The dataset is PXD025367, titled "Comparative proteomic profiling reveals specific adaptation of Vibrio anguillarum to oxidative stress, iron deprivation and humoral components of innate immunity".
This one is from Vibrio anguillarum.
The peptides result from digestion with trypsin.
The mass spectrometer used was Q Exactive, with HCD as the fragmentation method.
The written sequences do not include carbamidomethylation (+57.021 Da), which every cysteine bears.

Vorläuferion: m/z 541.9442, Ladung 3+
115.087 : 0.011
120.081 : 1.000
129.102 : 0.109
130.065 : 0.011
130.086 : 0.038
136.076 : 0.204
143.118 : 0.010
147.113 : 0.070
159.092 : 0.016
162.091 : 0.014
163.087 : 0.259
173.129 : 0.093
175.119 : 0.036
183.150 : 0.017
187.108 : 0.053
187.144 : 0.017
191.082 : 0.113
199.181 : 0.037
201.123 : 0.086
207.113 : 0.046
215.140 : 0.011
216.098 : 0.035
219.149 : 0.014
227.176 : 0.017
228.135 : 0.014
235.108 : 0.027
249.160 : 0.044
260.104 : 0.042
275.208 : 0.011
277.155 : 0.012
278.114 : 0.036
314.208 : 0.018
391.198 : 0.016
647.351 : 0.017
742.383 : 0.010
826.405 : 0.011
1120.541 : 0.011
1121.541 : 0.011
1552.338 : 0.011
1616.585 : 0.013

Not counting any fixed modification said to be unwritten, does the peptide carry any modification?
Yes, carbamylation on the N-terminus.

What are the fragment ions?
- y1+ +K, 147.113
- y2+ +K, 275.208
- y6+, 742.383
- y9+ +YNT, 1120.541
- b1+ +(+43.01)-F, 191.082
- b2+ +S, 278.114
- b3+ +L, 391.198
- y1-H2O+, 129.102
- y1-NH3+, 130.086
- y7-NH3+, 826.405
- b2-H2O+, 260.104
- a1+, 163.087
- internal SL-CO, 173.129
- internal LL-CO, 199.181
- internal SL, 201.123
- internal NT, 216.098
- internal LL, 227.176
- internal LY-CO, 249.160
- internal LY, 277.155
- internal SLL, 314.208
- imm(F), 120.081
- imm(Y), 136.076
- y9+ iso1, 1121.541

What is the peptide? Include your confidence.
(+43.01)-FSLLYNTSENHKK
Match confidence: 90%

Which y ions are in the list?
y1, y2, y6 and y9.

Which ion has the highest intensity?
The m/z 120.081 peak is imm(F), meaning the immonium ion of phenylalanine.